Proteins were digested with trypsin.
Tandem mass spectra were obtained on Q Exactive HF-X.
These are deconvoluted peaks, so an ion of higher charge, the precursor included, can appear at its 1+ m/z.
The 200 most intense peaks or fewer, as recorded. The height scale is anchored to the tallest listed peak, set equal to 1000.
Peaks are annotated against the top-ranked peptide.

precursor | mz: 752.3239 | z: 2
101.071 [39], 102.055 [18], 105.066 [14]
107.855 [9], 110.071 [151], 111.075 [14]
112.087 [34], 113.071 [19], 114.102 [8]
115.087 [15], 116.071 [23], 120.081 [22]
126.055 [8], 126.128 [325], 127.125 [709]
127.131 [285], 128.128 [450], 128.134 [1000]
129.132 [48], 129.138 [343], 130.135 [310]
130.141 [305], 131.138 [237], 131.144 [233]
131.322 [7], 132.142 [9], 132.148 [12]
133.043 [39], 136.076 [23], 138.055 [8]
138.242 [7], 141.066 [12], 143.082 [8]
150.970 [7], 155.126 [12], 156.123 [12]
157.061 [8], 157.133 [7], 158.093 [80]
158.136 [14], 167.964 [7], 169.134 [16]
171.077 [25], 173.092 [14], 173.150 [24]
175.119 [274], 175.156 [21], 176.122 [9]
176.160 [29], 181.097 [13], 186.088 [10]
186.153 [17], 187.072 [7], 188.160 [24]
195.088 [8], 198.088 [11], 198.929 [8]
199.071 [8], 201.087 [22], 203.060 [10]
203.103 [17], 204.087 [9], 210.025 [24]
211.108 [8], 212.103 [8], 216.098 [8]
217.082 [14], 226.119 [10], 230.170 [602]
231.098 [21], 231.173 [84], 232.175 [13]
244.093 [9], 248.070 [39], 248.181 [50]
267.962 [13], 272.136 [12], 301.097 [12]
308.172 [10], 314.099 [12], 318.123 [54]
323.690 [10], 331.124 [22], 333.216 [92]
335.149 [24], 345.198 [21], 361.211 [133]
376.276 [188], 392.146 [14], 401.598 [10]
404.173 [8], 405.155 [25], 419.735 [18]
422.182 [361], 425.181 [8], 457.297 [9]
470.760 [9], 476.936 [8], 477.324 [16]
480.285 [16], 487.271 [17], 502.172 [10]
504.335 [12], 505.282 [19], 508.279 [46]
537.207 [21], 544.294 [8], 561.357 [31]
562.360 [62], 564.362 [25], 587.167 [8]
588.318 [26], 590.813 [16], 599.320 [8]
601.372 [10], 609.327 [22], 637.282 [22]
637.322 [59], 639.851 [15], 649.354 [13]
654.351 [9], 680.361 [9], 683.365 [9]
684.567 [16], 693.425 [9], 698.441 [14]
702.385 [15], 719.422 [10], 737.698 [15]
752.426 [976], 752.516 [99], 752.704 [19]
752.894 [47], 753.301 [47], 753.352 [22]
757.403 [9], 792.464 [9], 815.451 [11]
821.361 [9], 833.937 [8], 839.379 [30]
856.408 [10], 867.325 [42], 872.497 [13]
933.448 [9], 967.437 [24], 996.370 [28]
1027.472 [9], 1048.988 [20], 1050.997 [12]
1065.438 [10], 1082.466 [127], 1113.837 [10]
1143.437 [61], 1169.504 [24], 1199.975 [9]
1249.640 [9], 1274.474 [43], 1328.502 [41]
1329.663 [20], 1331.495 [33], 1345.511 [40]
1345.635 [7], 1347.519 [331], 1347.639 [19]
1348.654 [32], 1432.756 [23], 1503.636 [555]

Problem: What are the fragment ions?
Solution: reporter (128.134) | reporter (127.125) | intact tag (230.170) | p (1503.636) | reporter (128.128) | y3 (422.182) | reporter (129.138) | reporter (126.128) | reporter (130.135) | reporter (130.141) | reporter (127.131) | y1 (175.119) | reporter (131.138) | reporter (131.144) | b1 (361.211) | b7 (1082.466) | a1 (333.216) | intact tag isotope (231.173) | y1-17 (158.093) | y9 (1143.437) | b3 (637.322) | y2-17 (318.123) | reporter (129.132) | b2 (508.279) | y7 (867.325) | Imm-Q (101.071) | Imm-C(cam) (133.043) | Imm-R-17 (112.087) | b5 (839.379) | y8 (996.370) | y3-17 (405.155) | y2 (335.149) | b8 (1169.504) | b6 (967.437) | int DSQ (331.124) | Imm-F (120.081) | a3 (609.327) | y4 (537.207) | Imm-E (102.055) | a2 (480.285) | int FED (392.146) | intact tag 2nd isotope (232.175) | reporter isotope (132.148) | b7-17 (1065.438) | y1 isotope (176.122) | reporter isotope (132.142) | y3-18 (404.173)

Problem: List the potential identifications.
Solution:
- (tmt)-MFEDSQDSC(cam)R, probability 99%

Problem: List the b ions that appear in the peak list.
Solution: b1, b2, b3, b5, b6, b7 and b8.